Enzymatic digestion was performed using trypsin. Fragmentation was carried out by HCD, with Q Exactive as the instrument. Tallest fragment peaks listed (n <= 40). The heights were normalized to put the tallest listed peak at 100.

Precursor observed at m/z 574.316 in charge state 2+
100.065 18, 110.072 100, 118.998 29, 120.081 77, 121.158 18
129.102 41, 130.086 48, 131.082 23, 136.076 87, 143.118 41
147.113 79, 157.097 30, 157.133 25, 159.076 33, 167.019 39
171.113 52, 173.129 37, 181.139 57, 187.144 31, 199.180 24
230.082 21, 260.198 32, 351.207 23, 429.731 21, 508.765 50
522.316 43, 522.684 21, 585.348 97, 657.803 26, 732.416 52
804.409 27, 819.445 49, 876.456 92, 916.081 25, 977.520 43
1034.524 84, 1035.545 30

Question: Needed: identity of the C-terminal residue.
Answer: R = arginine.

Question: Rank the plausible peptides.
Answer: IGTGSFGTVFR[+6.0201]
Confidence: very high

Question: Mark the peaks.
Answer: y1+ 181.139, y5+ 585.348, y6+ 732.416, y7+ 819.445, y8+ 876.456, y9+ 977.520, y10+ 1034.524, b2+ 171.113, y8-H2O++ 429.731, y10-H2O++ 508.765, a2+ 143.118, internal GT-CO 131.082, internal GT 159.076, imm. F 120.081

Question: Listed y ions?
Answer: y1, y5, y6, y7, y8, y9 and y10.

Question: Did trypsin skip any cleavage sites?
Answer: No, none.

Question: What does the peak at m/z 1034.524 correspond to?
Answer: The m/z 1034.524 peak is y10+, meaning the last 10 residues (GTGSFGTVFR), charge 1+.